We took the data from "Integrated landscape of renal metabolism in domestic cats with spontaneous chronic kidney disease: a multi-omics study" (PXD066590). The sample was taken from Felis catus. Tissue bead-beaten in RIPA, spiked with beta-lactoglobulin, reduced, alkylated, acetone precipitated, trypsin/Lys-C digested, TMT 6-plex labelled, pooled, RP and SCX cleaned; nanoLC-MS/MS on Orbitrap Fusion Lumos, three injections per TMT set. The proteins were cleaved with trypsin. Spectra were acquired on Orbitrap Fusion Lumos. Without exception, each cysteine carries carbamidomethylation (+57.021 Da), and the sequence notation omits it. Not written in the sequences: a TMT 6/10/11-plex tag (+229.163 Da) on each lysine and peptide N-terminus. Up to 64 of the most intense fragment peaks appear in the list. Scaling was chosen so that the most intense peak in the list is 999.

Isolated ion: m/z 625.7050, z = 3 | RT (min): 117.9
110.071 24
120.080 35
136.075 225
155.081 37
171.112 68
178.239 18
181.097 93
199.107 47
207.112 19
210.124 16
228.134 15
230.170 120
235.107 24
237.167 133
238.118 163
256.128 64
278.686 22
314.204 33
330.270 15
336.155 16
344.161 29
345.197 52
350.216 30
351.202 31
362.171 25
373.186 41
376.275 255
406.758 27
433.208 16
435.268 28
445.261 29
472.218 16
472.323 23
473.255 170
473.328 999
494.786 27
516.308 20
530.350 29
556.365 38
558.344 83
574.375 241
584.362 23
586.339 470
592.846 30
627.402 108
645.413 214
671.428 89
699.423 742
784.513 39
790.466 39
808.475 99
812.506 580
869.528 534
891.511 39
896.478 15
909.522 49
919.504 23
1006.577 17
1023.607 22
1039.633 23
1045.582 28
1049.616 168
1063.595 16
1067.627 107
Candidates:
1. DQLLLGPTYATPK (prob. 0.99)
Mass error: +0.7 ppm
From protein: Trifunctional enzyme subunit beta, mitochondrial (HADHB, A0ABI7XL76)
Organism: Felis catus
Order not fixed by the main ion series: none
Peaks accounted for: 136.075 [Imm-Y]; 155.081 [int. GP]; 171.112 [int. LG]; 181.097 [int. PT-H2O]; 199.107 [int. PT]; 207.112 [int. YA-CO]; 230.170 [whole tag]; 235.107 [int. YA]; 237.167 [y2++]; 238.118 [int. GPT-H2O]; 256.128 [int. GPT]; 278.686 [y3-H2O++]; 314.204 [y4-H2O++]; 336.155 [int. TYA]; 344.161 [int. PTY-H2O]; 345.197 [b1+]; 362.171 [int. PTY]; 376.275 [y1+]; 433.208 [int. PTYA]; 445.261 [a2+]; 473.255 [b2+]; 473.328 [y2+]; 494.786 [y7-H2O++]; 556.365 [y3-H2O+]; 558.344 [a3+]; 574.375 [y3+]; 586.339 [b3+]; 627.402 [y4-H2O+]; 645.413 [y4+]; 671.428 [a4+]; 699.423 [b4+]; 784.513 [a5+]; 790.466 [y5-H2O+]; 808.475 [y5+]; 812.506 [b5+]; 869.528 [b6+]; 891.511 [y6-H2O+]; 909.522 [y6+]; 1006.577 [y7+]; 1039.633 [a8+]; 1045.582 [y8-H2O+]; 1049.616 [b8-H2O+]; 1063.595 [y8+]; 1067.627 [b8+]